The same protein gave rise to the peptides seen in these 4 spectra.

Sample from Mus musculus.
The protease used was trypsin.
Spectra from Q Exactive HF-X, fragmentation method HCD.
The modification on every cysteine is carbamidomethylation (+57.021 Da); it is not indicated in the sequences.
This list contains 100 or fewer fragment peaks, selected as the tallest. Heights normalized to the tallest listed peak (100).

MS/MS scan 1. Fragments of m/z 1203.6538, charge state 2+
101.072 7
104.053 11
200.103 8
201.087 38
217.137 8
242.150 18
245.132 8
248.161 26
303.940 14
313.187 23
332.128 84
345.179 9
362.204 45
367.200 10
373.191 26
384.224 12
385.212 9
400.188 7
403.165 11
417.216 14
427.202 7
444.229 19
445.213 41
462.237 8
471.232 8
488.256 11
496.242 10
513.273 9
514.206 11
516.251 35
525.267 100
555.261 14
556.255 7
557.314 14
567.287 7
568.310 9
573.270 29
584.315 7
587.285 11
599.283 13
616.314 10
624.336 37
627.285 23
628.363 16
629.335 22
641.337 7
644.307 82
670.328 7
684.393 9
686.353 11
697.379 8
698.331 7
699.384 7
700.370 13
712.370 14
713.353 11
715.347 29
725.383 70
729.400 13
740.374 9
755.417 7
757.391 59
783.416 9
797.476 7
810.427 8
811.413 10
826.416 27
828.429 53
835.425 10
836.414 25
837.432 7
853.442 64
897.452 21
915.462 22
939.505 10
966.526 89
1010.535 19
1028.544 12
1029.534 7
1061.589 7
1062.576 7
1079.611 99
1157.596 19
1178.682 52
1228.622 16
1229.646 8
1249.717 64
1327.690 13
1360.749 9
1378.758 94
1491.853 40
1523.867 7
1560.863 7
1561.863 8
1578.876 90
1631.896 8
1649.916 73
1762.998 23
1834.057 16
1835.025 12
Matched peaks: 248.161 is y2 +TK; 362.204 is y3 +N; 525.267 is y4 +Y; 624.336 is y5 +V; 725.383 is y6 +T; 853.442 is y7 +Q; 966.526 is y8 +L; 1079.611 is y9 +L; 1178.682 is y10 +V; 1249.717 is y11 +A; 1378.758 is y12 +E; 1491.853 is y13 +L; 1578.876 is y14 +S; 1649.916 is y15 +A; 1762.998 is y16 +L; 201.087 is b2 +AE; 332.128 is b3 +M; 445.213 is b4 +L; 573.270 is b5 +Q; 644.307 is b6 +A; 757.391 is b7 +L; 828.429 is b8 +A; 915.462 is b9 +S; 1028.544 is b10 +L; 1157.596 is b11 +E; 1228.622 is b12 +A; 1327.690 is b13 +V; 345.179 is y3-NH3; 835.425 is y7-H2O; 836.414 is y7-NH3; 1062.576 is y9-NH3; 1360.749 is y12-H2O; 1560.863 is y14-H2O; 1561.863 is y14-NH3; 1631.896 is y15-H2O; 427.202 is b4-H2O; 555.261 is b5-H2O; 627.285 is b6-NH3; 897.452 is b9-H2O; 1010.535 is b10-H2O; 417.216 is a4; 616.314 is a6; 729.400 is a7; 200.103 is int(QA); 217.137 is int(ML-CO); 242.150 is int(LQ); 245.132 is int(ML); 313.187 is int(LQA); 373.191 is int(MLQ); 384.224 is int(QALA); 444.229 is int(MLQA); 101.072 is imm Q; 104.053 is imm M
Proposed peptides:
* AEMLQALASLEAVLLQTVYNTK (99%)

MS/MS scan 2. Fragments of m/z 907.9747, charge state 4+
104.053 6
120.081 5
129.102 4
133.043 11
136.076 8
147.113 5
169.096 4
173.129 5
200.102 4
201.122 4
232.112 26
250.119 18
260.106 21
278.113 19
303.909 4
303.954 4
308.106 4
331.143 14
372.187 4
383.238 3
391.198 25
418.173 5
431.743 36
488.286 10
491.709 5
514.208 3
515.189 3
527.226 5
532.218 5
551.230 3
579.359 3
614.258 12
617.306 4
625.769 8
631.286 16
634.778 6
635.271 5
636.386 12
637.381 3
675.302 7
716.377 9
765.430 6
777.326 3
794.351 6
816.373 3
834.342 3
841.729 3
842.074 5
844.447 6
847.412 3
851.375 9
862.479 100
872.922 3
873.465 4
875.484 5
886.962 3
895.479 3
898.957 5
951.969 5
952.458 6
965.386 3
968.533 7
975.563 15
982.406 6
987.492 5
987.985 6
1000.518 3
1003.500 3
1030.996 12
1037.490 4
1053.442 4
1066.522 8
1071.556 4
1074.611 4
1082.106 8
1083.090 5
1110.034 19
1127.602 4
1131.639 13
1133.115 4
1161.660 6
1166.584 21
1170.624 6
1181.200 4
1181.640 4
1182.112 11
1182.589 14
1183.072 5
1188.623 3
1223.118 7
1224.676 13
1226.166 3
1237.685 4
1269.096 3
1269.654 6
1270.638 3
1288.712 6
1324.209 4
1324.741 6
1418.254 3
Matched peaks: 147.113 is y1 +K; 383.238 is y3 +HV; 579.359 is y5 +PV; 636.386 is y6 +G; 765.430 is y7 +E; 862.479 is y8 +P; 431.743 is y8^2; 975.563 is y9 +L; 488.286 is y9^2; 1074.611 is y10 +V; 1161.660 is y11 +S; 875.484 is y17^2; 968.533 is y19^2 +SV; 1082.106 is y21^2 +NL; 1131.639 is y22^2 +V; 1224.676 is y24^2 +SV; 1288.712 is y25^2 +Q; 1324.209 is y26^2 +A; 1418.254 is y28^2 +GM; 260.106 is b2 +CV; 331.143 is b3 +A; 418.173 is b4 +S; 532.218 is b5 +N; 631.286 is b6 +V; 794.351 is b7 +Y; 851.375 is b8 +G; 982.406 is b9 +M; 1053.442 is b10 +A; 1037.490 is b20^2; 129.102 is y1-H2O; 514.208 is b5-H2O; 515.189 is b5-NH3; 614.258 is b6-NH3; 777.326 is b7-NH3; 834.342 is b8-NH3; 965.386 is b9-NH3; 1269.096 is b25-H2O^2; 133.043 is a1; 232.112 is a2; 173.129 is int(LS-CO); 200.102 is int(AQ); 201.122 is int(LS); 372.187 is int(VASN); 617.306 is int(PEGPVH); 104.053 is imm M; 136.076 is imm Y
Proposed peptides:
* CVASNVYGMAQSVVNLSVHGPPTVSVLPEGPVHVK (99%)

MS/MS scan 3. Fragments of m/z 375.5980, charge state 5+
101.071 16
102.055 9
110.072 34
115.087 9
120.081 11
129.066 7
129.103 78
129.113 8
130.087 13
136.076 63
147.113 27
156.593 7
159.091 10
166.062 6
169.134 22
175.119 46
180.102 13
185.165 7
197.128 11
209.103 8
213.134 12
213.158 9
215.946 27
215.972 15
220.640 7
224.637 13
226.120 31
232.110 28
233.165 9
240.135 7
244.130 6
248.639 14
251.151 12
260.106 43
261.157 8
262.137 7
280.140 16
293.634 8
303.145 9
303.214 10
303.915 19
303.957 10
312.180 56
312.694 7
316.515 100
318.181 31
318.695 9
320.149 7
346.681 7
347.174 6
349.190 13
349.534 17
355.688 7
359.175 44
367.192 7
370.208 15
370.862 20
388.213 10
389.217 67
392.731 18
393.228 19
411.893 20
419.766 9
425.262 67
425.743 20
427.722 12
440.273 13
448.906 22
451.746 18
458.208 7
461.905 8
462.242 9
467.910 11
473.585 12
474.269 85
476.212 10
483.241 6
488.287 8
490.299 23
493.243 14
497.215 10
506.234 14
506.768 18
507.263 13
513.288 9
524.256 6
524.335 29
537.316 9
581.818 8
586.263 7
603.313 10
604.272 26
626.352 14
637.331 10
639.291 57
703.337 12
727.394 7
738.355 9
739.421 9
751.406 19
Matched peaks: 175.119 is y1 +R; 303.214 is y2 +K; 440.273 is y3 +H; 220.640 is y3^2; 626.352 is y4 +W; 727.394 is y5 +T; 513.288 is y8^2 +AQV; 581.818 is y9^2 +H; 388.213 is y9^3; 411.893 is y10^3 +A; 473.585 is y12^3 +GQ; 260.106 is b2 +CV; 359.175 is b3 +V; 355.688 is y5-NH3^2; 232.110 is a2; 101.071 is imm Q; 110.072 is imm H; 129.113 is imm R; 159.091 is imm W
Proposed peptides:
* CVVPGQAHAQVTWHKR (99%)
Likely co-fragmented peptide: AAHLMDVAGNK, 3+, precursor 376.19. Ions: 147.113 is y1; 261.157 is y2; 280.140 is b3; 389.217 is y4; 393.228 is b4; 603.313 is y6; 639.291 is b6

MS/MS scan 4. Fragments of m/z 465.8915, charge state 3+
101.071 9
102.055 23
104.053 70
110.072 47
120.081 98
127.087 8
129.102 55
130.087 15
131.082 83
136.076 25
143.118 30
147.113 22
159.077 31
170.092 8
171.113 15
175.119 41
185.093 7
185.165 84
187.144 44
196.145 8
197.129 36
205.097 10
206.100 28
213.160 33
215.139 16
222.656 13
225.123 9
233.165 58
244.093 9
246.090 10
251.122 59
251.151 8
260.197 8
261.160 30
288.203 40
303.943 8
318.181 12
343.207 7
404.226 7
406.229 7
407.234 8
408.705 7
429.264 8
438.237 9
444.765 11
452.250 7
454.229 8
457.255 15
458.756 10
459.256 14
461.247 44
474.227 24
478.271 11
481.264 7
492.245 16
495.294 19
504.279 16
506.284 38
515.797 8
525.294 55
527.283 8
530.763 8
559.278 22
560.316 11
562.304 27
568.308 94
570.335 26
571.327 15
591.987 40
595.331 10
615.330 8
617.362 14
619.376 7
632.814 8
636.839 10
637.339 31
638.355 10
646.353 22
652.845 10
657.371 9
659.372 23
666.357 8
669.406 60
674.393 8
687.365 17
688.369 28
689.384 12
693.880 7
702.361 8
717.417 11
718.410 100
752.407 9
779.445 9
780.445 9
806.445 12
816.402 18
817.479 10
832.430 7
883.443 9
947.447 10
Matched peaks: 147.113 is y1 +K; 260.197 is y2 +L; 407.234 is y3 +M[Oxidation]; 478.271 is y4 +A; 615.330 is y5 +H; 702.361 is y6 +S; 816.402 is y7 +N; 408.705 is y7^2; 947.447 is y8 +M; 474.227 is y8^2; 530.763 is y9^2 +L; 559.278 is y10^2 +G; 632.814 is y11^2 +F; 129.102 is y1-H2O; 130.087 is y1-NH3; 461.247 is y4-NH3; 752.407 is y7-CH4SO; 883.443 is y8-CH4SO; 527.283 is y10-CH4SO^2; 251.122 is a2; 318.181 is int(FGL); 104.053 is imm M; 110.072 is imm H; 120.081 is imm F
Proposed peptides:
* MFGLMNSHAM[Oxidation]LK (99%)
Likely co-fragmented peptide: FIVLNPAR, 2+, precursor 465.28. Ions: 175.119 is y1; 261.160 is b2; 343.207 is y3; 457.255 is y4; 570.335 is y5; 669.406 is y6

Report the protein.
Basement membrane-specific heparan sulfate proteoglycan core protein (Hspg2, Q05793).